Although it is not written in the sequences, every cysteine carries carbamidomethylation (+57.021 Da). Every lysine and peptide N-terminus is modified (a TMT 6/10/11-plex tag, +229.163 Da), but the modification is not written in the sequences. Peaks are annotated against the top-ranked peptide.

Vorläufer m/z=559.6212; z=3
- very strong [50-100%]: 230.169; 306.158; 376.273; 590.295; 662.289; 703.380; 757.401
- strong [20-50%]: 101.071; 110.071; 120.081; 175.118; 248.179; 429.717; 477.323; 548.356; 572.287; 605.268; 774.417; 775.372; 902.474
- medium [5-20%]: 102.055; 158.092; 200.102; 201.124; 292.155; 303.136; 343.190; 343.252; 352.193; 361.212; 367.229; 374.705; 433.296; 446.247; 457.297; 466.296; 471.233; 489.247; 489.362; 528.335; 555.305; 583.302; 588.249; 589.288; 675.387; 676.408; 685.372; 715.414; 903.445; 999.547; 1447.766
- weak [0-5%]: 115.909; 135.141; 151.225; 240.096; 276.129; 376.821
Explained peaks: 175.118 -> y1 +R, 306.158 -> y2 +M, 605.268 -> y5 +PSD, 303.136 -> y5^2, 662.289 -> y6 +G, 775.372 -> y7 +L, 489.247 -> b3 +DGS, 590.295 -> b4 +T, 703.380 -> b5 +L, 774.417 -> b6 +A, 902.474 -> b7 +Q, 158.092 -> y1-NH3, 471.233 -> b3-H2O, 572.287 -> b4-H2O, 685.372 -> b5-H2O, 675.387 -> a5, 200.102 -> int AQ, 101.071 -> imm. Q, 230.169 -> cleaved tag
Candidates:
* DGSTLAQLGPSDMR (confidence 99%)
Formula: C66[13C]4H118N19[15N]O25S
Precursor mass error: +0.9 ppm
Matched intensity: 54%
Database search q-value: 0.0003
Source protein: 1-deoxy-D-xylulose 5-phosphate reductoisomerase (dxr, A0A3T1CI26)
Location: 250-263
Measured neutral mass: 1675.842 Da

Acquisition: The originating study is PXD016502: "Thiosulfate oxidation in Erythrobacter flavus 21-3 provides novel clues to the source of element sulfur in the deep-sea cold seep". Species: Qipengyuania flava. Recorded for this sample: strain: 21-3; genome: CP032228; material: cells; genotype: wild type; medium: 2216E marine broth in artificial seawater. The proteins had been digested by trypsin. Instrument: Q Exactive Plus; fragmentation: HCD.